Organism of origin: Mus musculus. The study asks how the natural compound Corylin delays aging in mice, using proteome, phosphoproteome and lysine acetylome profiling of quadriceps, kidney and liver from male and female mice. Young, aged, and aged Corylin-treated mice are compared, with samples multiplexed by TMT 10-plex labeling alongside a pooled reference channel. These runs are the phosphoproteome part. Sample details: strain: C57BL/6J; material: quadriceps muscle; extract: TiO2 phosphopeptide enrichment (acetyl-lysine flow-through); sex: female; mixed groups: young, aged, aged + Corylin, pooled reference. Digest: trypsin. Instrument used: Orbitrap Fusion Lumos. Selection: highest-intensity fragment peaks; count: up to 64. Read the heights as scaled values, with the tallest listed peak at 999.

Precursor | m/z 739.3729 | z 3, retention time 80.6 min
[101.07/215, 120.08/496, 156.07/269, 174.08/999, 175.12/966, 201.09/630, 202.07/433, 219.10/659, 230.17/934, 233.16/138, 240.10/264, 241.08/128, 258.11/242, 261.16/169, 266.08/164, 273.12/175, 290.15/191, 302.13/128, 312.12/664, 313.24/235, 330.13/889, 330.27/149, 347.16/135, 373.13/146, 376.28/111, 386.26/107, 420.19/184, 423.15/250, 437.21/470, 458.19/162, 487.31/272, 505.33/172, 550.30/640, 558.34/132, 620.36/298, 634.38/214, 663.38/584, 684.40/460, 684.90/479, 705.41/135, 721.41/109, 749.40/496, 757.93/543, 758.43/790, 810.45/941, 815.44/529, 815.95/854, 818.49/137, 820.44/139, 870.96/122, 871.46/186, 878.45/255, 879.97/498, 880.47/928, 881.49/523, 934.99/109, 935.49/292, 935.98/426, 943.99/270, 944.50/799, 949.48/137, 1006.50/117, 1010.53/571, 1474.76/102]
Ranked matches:
1. [TMT6plex]-EQQEDFK[Lactyl]EAFLLFDR (medium, 75%)
Measured neutral mass: 2215.097 Da
Matched peaks: y(1) (175.12), y(6) (810.45), cleaved tag (230.17), y(4) (550.30), y(5) (663.38), y(8) (1010.53), y(7) (881.49), immonium F (120.08), y(3) (437.21), immonium Q (101.07), y(2) (290.15), y(3)-NH3 (420.19), y(2)-NH3 (273.12), internal QED (373.13)